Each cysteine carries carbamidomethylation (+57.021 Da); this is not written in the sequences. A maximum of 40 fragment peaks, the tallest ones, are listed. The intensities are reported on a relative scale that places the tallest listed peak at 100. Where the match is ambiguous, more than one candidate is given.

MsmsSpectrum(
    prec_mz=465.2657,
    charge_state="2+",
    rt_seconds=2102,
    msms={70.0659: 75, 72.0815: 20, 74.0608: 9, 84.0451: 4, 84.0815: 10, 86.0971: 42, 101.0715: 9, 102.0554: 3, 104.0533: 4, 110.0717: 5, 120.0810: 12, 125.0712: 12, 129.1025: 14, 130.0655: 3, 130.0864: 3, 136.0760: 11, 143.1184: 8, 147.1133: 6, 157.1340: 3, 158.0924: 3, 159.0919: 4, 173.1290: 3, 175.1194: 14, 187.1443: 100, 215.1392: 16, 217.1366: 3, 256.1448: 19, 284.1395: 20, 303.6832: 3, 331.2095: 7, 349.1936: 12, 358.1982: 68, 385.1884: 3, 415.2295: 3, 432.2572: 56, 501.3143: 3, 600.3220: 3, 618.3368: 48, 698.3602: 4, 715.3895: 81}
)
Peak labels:
- 175.1194: y1
- 331.2095: y3
- 432.2572: y4
- 618.3368: y5
- 715.3895: y6
- 358.1982: y6 2+
- 215.1392: b2
- 158.0924: y1-NH3
- 415.2295: y4-NH3
- 600.3220: y5-H2O
- 698.3602: y6-NH3
- 349.1936: y6-H2O 2+
- 74.0608: a1
- 187.1443: a2
- 256.1448: int. PW-CO
- 284.1395: int. PW
- 385.1884: int. PWT
- 70.0659: imm P
- 72.0815: imm V
- 86.0971: imm L/I
- 159.0919: imm W
Best candidate: TLPWTGVR
P(correct): 99%
Other possibilities: none close
Mods: none
Formula: C43H68N12O11
Matched intensity: 84%

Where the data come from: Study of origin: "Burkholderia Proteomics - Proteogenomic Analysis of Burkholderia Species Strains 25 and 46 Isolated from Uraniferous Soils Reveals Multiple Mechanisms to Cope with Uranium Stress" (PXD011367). The biological source of the sample is Burkholderia sp. H5.7(2011). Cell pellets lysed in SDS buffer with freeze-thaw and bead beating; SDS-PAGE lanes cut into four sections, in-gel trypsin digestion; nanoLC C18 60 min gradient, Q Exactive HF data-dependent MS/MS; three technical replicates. Experimental condition: strain: SRS-46; genome: SAMN08567954; material: cells; treatment: uranyl nitrate; dose: 1000 µM uranium; time: 1 day; medium: 4 M medium with 0.04% yeast extract. The digesting enzyme was trypsin.